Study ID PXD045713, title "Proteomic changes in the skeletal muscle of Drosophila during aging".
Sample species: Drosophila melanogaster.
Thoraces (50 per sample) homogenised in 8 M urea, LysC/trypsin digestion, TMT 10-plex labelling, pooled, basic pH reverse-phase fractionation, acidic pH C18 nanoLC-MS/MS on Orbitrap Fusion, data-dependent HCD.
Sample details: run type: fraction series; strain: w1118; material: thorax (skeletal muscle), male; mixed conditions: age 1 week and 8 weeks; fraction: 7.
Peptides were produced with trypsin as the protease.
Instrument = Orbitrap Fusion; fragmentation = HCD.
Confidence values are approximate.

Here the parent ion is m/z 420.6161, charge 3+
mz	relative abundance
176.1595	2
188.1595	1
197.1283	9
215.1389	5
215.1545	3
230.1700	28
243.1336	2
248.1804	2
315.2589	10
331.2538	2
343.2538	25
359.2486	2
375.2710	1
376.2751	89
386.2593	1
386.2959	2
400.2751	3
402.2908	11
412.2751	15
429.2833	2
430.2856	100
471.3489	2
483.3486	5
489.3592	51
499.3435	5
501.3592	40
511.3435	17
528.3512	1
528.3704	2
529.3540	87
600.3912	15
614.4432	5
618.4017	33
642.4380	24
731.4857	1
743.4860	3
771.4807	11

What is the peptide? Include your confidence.
(tmt)-LSVIELK(tmt), probability 99%

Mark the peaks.
  430.2856 b2
  376.2751 y1
  529.3540 b3
  489.3592 y2
  501.3592 a3
  618.4017 y3
  230.1700 tag ion
  343.2538 b1
  642.4380 b4
  511.3435 b3-H2O
  412.2751 b2-H2O
  600.3912 y3-H2O
  402.2908 a2
  771.4807 b5
  315.2589 a1
  215.1389 internal IE-CO
  614.4432 a4
  743.4860 a5
  243.1336 internal IE
  359.2486 y1-NH3
  471.3489 y2-H2O
  731.4857 y4

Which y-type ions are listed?
y1, y2, y3 and y4.

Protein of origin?
Glutathione S transferase O3 (GstO3, Q9VSL2), residues 179 to 185.

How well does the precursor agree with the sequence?
The error is -0.1 ppm, given a calculated m/z of 420.6161.

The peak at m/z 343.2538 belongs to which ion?
The annotation at m/z 343.2538 is b1, which stands for the first residue (L), charge 1+.